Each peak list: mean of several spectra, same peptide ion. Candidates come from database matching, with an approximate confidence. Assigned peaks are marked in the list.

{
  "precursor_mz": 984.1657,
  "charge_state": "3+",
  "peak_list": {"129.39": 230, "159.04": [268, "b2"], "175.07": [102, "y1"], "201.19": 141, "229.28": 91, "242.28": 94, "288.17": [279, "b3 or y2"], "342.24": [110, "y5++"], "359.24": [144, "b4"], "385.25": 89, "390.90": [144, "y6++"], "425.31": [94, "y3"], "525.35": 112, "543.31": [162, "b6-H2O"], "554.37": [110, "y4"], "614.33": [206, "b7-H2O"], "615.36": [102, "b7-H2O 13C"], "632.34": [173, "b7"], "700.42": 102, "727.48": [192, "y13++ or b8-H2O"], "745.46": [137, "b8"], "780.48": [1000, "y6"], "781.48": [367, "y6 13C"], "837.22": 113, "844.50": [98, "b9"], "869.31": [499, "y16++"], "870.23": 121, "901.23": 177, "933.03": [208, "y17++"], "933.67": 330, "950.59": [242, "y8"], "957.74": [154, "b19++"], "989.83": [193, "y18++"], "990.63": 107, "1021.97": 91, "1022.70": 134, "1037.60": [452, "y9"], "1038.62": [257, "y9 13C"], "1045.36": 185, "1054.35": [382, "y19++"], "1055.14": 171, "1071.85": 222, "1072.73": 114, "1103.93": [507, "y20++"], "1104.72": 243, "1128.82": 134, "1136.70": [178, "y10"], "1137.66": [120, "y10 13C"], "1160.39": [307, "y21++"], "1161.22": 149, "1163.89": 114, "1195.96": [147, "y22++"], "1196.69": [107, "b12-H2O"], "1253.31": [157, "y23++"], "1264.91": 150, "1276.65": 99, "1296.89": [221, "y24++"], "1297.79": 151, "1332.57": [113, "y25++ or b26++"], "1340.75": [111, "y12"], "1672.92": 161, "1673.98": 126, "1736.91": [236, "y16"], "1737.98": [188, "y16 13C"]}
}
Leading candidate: SAEASDALVEIKPGEIGM(ox)VSGIPEEHLR
Estimated confidence: confident, 99%
PTMs: oxidation on M18
Calculated monoisotopic mass: 2949.4754 Da
Explained intensity: 68%

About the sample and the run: The material is from Zea mays. Fragment ions were generated by HCD. The fragment scans are low resolution (about ±0.5 m/z).